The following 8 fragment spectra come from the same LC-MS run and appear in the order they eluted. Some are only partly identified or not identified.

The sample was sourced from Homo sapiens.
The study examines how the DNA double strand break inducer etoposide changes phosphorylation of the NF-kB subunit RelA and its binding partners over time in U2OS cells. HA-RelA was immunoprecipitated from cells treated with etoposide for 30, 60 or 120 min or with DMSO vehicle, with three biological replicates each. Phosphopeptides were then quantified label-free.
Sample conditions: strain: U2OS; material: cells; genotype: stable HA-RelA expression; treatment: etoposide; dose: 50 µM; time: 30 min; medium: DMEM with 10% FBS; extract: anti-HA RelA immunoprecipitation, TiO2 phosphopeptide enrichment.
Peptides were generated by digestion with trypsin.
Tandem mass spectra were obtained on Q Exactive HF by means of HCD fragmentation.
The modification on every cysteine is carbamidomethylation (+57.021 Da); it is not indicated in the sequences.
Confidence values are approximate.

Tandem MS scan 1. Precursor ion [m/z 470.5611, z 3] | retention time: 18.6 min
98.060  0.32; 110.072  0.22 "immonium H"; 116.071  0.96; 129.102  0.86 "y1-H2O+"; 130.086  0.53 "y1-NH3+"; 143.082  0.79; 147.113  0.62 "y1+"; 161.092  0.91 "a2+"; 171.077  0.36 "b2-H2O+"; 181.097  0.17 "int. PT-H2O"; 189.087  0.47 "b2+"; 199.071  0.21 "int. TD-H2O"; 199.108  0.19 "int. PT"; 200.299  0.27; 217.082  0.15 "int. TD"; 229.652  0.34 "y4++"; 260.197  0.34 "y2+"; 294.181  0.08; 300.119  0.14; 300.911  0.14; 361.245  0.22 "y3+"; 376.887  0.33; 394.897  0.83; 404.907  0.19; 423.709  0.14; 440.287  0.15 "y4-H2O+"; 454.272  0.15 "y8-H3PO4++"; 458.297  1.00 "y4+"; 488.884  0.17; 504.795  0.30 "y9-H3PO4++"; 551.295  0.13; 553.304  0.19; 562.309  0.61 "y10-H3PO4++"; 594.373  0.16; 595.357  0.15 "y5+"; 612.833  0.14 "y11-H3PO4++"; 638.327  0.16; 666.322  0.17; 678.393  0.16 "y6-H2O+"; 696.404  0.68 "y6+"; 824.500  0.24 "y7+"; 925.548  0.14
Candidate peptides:
  STDTT(ph)KTHPTIK, probability 0.80
  STDT(ph)TKTHPTIK, probability 0.20

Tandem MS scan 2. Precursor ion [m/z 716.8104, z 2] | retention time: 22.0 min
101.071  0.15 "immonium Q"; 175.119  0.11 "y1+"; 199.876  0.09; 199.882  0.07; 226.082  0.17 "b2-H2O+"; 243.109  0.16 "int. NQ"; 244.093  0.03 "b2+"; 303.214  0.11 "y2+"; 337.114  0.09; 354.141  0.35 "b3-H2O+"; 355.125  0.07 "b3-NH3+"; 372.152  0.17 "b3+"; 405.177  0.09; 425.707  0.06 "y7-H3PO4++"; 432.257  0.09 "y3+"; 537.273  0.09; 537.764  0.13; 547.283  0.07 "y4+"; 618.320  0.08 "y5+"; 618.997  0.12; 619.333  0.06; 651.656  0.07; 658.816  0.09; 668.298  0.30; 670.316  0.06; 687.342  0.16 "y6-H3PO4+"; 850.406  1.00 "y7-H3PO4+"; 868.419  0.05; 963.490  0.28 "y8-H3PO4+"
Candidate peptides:
  ENQIYS(ph)ADEKR, probability 0.99

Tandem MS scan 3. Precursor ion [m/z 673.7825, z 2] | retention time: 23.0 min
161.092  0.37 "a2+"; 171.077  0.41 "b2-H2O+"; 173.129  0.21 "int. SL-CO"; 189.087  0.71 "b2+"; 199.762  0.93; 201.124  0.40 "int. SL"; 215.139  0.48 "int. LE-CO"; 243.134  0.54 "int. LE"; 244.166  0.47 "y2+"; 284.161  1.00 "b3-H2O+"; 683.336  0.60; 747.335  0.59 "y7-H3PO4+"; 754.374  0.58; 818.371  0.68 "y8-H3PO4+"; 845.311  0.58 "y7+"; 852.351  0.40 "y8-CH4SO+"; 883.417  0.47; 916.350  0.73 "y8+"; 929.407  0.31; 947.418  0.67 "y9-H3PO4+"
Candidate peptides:
  TSLEASM(ox)EAS(ph)PK, probability 0.90

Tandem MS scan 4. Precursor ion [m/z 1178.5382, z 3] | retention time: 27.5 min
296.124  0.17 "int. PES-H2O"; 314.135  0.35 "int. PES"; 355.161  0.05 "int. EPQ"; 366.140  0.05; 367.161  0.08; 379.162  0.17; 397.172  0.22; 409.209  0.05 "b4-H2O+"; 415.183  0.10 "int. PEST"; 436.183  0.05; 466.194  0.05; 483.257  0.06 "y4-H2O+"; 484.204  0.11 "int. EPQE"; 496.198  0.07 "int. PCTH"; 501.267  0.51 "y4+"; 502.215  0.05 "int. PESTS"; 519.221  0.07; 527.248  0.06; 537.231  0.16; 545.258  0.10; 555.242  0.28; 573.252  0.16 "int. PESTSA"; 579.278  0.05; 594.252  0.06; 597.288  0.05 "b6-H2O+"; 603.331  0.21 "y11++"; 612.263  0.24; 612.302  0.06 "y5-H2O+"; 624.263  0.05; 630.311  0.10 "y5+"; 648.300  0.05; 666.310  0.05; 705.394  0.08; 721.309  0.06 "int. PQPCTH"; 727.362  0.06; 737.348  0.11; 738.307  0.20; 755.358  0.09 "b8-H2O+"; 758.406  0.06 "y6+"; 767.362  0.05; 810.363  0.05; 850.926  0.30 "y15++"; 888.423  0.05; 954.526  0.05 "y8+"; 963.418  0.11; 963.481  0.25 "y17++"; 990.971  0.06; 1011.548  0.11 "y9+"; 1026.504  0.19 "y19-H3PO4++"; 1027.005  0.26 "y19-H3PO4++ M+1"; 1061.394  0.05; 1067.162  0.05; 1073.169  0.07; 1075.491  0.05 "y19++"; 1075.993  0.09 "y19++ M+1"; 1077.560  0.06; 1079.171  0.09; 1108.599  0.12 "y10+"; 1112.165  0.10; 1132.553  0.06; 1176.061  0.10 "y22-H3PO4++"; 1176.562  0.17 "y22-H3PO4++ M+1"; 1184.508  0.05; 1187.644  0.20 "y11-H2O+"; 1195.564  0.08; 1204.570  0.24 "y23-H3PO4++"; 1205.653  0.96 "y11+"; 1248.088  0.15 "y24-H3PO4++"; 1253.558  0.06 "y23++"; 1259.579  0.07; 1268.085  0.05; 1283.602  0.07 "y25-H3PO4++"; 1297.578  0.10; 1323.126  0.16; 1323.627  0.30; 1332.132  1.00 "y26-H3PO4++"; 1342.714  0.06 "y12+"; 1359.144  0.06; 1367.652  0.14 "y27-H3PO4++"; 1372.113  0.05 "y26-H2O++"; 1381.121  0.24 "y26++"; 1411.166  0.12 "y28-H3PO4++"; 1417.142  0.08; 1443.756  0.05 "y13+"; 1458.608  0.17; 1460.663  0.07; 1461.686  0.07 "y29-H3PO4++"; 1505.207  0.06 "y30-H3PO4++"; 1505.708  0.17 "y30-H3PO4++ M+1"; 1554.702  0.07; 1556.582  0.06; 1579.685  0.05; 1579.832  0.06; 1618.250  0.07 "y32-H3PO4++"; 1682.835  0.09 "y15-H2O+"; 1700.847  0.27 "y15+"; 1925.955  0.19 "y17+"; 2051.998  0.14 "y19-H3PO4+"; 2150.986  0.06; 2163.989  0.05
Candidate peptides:
  SLPESTSAPASGPSDGS(ph)PQPCTHPPGPVKEPQEK, probability 0.99

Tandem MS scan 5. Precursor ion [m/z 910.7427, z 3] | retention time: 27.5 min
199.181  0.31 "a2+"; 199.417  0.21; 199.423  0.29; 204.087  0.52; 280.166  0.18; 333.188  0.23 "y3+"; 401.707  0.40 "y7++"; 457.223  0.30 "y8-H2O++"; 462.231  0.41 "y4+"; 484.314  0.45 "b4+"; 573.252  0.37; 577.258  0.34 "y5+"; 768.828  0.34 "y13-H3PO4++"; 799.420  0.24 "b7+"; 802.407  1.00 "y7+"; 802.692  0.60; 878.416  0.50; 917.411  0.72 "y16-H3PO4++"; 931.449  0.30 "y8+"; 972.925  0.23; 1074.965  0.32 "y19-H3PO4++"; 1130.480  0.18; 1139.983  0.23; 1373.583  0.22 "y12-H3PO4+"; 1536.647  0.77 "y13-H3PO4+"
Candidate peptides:
  LLKEGEEPTVYS(ph)DEEEPKDESAR, probability 0.90

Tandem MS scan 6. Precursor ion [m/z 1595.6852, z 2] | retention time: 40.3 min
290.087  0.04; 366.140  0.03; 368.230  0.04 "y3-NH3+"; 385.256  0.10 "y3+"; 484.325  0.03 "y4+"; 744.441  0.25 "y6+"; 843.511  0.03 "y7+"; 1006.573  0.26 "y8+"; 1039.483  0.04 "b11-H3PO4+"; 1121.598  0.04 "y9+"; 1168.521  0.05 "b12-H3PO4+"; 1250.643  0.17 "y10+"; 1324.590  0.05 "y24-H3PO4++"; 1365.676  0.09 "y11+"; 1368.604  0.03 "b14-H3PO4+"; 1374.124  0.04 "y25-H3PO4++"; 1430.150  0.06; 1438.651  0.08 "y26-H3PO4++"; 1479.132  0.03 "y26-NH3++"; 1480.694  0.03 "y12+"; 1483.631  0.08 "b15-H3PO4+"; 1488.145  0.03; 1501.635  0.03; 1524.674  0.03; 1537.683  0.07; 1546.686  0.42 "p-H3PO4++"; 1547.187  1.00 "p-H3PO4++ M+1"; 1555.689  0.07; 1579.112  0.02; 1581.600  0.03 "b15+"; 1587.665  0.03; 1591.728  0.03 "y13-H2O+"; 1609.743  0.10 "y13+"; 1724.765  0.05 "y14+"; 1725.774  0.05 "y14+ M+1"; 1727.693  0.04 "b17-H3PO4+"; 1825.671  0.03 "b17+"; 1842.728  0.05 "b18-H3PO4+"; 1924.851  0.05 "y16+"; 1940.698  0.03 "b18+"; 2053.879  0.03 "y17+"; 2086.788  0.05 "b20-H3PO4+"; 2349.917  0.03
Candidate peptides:
  TDEVPAGGSRS(ph)EAEDEDDEDYVPYVPLR, probability 0.50
  TDEVPAGGS(ph)RSEAEDEDDEDYVPYVPLR, probability 0.40

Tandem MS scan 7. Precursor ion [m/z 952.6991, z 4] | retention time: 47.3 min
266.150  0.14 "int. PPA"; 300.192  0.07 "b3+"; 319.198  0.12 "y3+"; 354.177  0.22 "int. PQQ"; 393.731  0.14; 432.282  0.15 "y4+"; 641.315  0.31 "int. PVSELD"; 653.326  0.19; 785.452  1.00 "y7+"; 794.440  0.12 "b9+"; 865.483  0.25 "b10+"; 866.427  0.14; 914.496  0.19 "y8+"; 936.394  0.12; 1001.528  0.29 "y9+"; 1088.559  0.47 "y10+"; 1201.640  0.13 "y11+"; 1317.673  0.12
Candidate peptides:
  LVSPPASAAASS(ph)PSSSPS(ph)PQPVSELDLSSEPQQLTAK, probability 0.15
  LVSPPASAAASS(ph)PSSS(ph)PSPQPVSELDLSSEPQQLTAK, probability 0.15
  LVSPPASAAASSPSSS(ph)PS(ph)PQPVSELDLSSEPQQLTAK, probability 0.15
  LVSPPASAAASS(ph)PSSSPSPQPVS(ph)ELDLSSEPQQLTAK, probability 0.05

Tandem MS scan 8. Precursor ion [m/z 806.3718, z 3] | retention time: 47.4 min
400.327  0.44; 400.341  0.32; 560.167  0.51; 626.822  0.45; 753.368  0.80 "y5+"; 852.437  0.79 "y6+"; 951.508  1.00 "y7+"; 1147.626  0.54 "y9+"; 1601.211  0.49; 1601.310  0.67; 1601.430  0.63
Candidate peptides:
  EYGS(ph)PLKAYT(ph)PVVVTQWYR, probability 0.35
  EYGS(ph)PLKAY(ph)TPVVVTQWYR, probability 0.10
  EY(ph)GS(ph)PLKAYTPVVVTQWYR, probability 0.05